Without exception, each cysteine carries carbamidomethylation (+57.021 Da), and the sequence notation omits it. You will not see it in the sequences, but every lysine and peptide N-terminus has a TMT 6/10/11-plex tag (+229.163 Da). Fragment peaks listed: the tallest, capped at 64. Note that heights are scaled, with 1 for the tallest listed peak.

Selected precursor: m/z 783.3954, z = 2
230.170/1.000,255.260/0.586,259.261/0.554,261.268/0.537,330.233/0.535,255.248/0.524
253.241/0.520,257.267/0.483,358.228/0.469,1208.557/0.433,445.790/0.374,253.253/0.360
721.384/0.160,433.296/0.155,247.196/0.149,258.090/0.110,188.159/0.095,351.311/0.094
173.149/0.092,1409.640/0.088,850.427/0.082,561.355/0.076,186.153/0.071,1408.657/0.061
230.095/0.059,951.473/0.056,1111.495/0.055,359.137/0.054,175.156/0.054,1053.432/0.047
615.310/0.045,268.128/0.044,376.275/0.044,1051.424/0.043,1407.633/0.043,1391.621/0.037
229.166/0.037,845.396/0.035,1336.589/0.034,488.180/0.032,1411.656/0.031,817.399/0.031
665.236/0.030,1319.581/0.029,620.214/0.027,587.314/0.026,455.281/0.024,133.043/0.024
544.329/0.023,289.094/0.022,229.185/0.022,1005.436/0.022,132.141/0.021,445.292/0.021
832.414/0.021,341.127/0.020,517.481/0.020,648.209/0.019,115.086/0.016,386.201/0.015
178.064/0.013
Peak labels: y1 (376.275), y2 (433.296), y3 (561.355), y4 (721.384), y5 (850.427), y6 (951.473), y7 (1111.495), y8 (1208.557), b1 (358.228), b2 (455.281), b3 (615.310), b5 (845.396), b6 (1005.436), y3-NH3 (544.329), y5-H2O (832.414), a1 (330.233), a3 (587.314), int(PCT-H2O) (341.127), int(PCT) (359.137), int(PCTE) (488.180), int(PCTEC) (648.209), immonium C(cam) (133.043), tag ion (230.170)
Likeliest peptide: QPCTECQGK (secure, 99%)
Chemical formula: C58[13C]8H110N16[15N]2O21S2 | Theoretical neutral mass: 1564.7743 Da | Cleavages seen: 8 of 8 | Species: Mytilus galloprovincialis | Precursor neutral mass: 1564.776 Da | Stretches of unproven order: none

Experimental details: The sample under study is from Mytilus galloprovincialis. Sample details: material: oocytes; multiplexed conditions: seawater control, DMSO 1.5 M, ethylene glycol 1.5 M, each cryoprotectant with flash freezing or monitored slow freezing; fraction: 3. Protease for the digest: trypsin. The mass spectrometer was LTQ Orbitrap Elite.